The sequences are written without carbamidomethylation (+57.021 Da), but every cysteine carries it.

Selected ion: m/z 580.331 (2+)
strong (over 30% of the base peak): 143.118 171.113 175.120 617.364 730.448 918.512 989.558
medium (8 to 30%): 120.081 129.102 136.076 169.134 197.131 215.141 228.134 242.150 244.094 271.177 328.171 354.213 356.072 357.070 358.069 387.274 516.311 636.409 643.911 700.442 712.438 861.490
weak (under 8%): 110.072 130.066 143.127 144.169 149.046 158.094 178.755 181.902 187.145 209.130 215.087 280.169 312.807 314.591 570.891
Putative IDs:
  GLAGMLTEVLR (confident)
Mods: none; Molecular formula: C50H90N14O15S; Theoretical neutral mass: 1158.6431 Da; Share of listed intensity explained: 70%; Protein match: Intraflagellar transport protein 70B (IFT70B, Q8N4P2); Residues: 381-391; Taxon: Homo sapiens; Neutral mass: 1158.647 Da; Order taken from the database: G1-L2, V9-L10
Peaks accounted for: 175.120 y1 | 387.274 y3 | 516.311 y4 | 617.364 y5 | 730.448 y6 | 861.490 y7 | 918.512 y8 | 989.558 y9 | 171.113 b2 | 242.150 b3 | 158.094 y1-NH3 | 271.177 y2-NH3 | 712.438 y6-H2O | 143.118 a2 | 187.145 internal-LT-CO | 197.131 internal-LT-H2O | 215.141 internal-LT

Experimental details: The sample was obtained from Homo sapiens. Spectra were acquired by HCD fragmentation.